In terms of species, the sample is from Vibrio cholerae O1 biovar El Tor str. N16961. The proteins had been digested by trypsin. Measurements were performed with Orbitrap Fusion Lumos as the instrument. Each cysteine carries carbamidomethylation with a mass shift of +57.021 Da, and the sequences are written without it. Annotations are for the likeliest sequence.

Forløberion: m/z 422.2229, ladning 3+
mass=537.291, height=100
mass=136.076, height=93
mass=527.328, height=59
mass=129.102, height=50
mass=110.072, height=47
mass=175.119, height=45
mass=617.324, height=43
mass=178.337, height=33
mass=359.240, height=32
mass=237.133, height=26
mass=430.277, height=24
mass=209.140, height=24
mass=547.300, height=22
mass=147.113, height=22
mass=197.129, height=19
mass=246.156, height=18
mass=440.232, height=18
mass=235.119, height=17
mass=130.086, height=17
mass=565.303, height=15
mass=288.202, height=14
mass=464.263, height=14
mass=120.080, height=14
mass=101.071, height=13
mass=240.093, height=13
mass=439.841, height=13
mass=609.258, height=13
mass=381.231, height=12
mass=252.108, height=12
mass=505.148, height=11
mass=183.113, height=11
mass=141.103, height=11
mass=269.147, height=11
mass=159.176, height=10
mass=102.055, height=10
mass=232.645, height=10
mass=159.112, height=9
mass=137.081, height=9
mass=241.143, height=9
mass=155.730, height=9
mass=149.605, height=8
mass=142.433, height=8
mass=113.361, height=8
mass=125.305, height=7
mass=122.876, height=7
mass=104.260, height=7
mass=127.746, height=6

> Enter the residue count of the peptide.
10 residues.

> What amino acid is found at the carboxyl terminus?
Residue: arginine (R).

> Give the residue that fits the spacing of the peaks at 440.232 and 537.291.
The peaks are 97.059 apart, matching proline (P) with residue mass 97.053.

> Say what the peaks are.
{"y1 +R": 175.119, "y3 +HQ": 440.232, "y4 +P": 537.291, "y4++": 269.147, "b2 +HV": 237.133, "b4 +LN": 464.263, "b5 +T": 565.303, "b5-H2O": 547.300, "a2": 209.140, "int PH": 235.119, "imm. Q": 101.071, "imm. H": 110.072, "imm. Y": 136.076, "imm. Y iso1": 137.081}

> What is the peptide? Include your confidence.
HVLNTYPHQR (99%)

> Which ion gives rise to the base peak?
That's y4 at m/z 537.291, in other words the last 4 residues (PHQR), charge 1+.

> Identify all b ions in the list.
b2, b4 and b5.

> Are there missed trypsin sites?
Zero missed sites.

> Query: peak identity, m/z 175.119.
m/z 175.119: y1, the last residue (R), charge 1+.